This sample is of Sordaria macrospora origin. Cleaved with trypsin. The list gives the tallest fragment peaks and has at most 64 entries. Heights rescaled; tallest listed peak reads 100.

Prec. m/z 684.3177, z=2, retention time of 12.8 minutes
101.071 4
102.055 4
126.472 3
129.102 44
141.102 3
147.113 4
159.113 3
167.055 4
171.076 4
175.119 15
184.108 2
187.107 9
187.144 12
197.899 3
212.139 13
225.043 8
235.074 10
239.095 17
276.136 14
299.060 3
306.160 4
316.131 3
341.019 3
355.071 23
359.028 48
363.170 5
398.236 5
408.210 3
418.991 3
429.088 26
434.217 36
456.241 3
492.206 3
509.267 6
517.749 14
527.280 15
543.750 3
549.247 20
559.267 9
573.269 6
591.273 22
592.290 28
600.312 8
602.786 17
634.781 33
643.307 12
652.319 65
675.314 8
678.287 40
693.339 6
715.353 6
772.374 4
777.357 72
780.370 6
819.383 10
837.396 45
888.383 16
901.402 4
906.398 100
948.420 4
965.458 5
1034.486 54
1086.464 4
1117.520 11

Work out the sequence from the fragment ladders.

The precursor, m/z 684.3177 with charge state 2+, has neutral mass 1366.621 Da.

From the C-terminus, the y series, with water plus one proton (19.018) as its origin:
y1 175.119: +156.101 = R
y2 306.160: +131.041 = M
y3 434.217: +128.057 = Q
y4 549.247: +115.030 = D
y5 678.287: +129.040 = E
y6 777.357: +99.070 = V
y7 906.398: +129.041 = E
y8 1034.486: +128.088 = K
Spacing between the final y ion and MH+: 333.14 = possibly F + W (order not shown)

Here is the b series, read from the N-terminus and starting from a proton (1.007):
b2 187.107: +186.100 = possibly S + V (order not shown)
b ion 591.273: +404.166 = unidentified residues
b ion 819.383: +228.110 = possibly D + L/I, or E + V, or M + P (order not shown)

Between the cleavages of b 187.107 and y 1034.486, by the precursor mass: 147.04 = M(+15.99)

So far the sequence reads [gap 186.100]M[Oxidation]KEVEDQMR, with masses in place of the unread parts.

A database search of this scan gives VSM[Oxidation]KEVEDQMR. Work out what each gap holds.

186.100: VS, 186.100 by calculation
Peptide mass: 1366.622 Da (calculated).

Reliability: 0.99
Interpreted peaks:
101.07  Q immonium
102.06  E immonium
159.11  a2
175.12  y1
187.11  b2
235.07  int(SM[Oxidation])
276.14  int(M[Oxidation]K)
306.16  y2
316.13  b3-H2O
363.17  int(SM[Oxidation]K)
398.24  b4-CH4SO
434.22  y3
517.75  y8++
527.28  b5-CH4SO
549.25  y4
573.27  b5-H2O
591.27  b5
602.79  y10-CH4SO++
634.78  y10++
652.32  precursor-CH4SO++
675.31  precursor-H2O++
678.29  y5
777.36  y6
819.38  b7
888.38  y7-H2O
906.40  y7
1034.49  y8